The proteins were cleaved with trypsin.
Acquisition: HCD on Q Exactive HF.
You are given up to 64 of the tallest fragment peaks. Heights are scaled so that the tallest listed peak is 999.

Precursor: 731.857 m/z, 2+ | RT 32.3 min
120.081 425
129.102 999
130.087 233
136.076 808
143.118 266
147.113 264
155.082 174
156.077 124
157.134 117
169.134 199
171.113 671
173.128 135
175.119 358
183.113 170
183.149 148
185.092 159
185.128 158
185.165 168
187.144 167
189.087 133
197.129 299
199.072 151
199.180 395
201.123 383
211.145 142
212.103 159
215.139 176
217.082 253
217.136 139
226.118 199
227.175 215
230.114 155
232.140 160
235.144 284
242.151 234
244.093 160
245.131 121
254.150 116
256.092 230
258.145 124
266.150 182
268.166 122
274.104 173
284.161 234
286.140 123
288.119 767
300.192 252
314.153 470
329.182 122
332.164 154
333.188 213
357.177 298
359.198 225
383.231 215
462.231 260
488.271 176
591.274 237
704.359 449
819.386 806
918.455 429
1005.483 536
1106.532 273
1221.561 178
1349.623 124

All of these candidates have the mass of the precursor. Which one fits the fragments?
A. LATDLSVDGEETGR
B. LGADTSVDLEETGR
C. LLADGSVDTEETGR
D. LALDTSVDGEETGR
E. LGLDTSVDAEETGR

B. Count the b and y ions that match: 7 for A, 15 for B, 7 for C, 7 for D and 7 for E.

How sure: 99%
Labelled peaks: 143.118 -> a_2, 171.113 -> b_2, 175.119 -> y_1, 232.140 -> y_2, 242.151 -> b_3, 244.093 -> internal-GAD, 288.119 -> internal-ADT, 329.182 -> a_4, 333.188 -> y_3, 357.177 -> b_4, 462.231 -> y_4, 591.274 -> y_5, 704.359 -> y_6, 819.386 -> y_7, 918.455 -> y_8, 1005.483 -> y_9, 1106.532 -> y_10, 1221.561 -> y_11, 1349.623 -> y_13